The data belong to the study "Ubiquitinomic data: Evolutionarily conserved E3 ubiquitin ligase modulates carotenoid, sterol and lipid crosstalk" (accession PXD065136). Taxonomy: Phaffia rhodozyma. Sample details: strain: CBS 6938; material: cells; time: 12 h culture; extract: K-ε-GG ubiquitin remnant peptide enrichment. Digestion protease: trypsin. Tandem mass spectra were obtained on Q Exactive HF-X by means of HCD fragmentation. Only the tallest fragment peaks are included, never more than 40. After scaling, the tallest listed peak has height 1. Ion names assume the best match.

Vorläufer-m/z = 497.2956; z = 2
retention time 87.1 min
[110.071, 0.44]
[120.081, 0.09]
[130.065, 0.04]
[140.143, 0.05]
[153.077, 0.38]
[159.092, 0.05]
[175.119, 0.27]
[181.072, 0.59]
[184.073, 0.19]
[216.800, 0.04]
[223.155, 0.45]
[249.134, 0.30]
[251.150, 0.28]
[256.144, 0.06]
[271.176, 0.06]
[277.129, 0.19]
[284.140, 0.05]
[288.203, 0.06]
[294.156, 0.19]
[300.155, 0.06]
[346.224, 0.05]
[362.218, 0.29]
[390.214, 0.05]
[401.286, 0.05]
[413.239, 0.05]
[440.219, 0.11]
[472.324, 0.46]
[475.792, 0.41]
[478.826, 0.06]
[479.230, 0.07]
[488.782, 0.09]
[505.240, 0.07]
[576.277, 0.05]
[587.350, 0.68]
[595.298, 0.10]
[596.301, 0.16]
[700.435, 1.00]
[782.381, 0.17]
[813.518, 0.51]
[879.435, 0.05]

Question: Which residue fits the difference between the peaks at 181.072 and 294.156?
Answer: Gap: 113.084 | Match: leucine or isoleucine (L/I) | Residue mass: 113.084

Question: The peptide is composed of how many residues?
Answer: 8 amino acid residues.

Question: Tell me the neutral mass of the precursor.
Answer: Evaluating 2 × (m/z − 1.00728) gives 992.577 Da.

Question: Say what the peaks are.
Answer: y(1) at 175.119; y(2) at 288.203; y(3) at 401.286; y(4) at 472.324; y(5) at 587.350; y(6) at 700.435; y(7) at 813.518; b(1) at 181.072; b(2) at 294.156; y(2)-NH3 at 271.176; a(1) at 153.077; precursor-NH3(2+) at 488.782; LDA internal at 300.155; ILDA internal at 413.239; imm. H at 110.071

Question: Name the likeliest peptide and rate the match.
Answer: [Carbamyl]-HILDALLR (probable, 90%)

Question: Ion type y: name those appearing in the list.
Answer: y1, y2, y3, y4, y5, y6 and y7.

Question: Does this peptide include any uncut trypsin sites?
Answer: The peptide contains none.

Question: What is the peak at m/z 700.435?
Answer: m/z 700.435 represents y(6), namely the last 6 residues (LDALLR), charge 1+.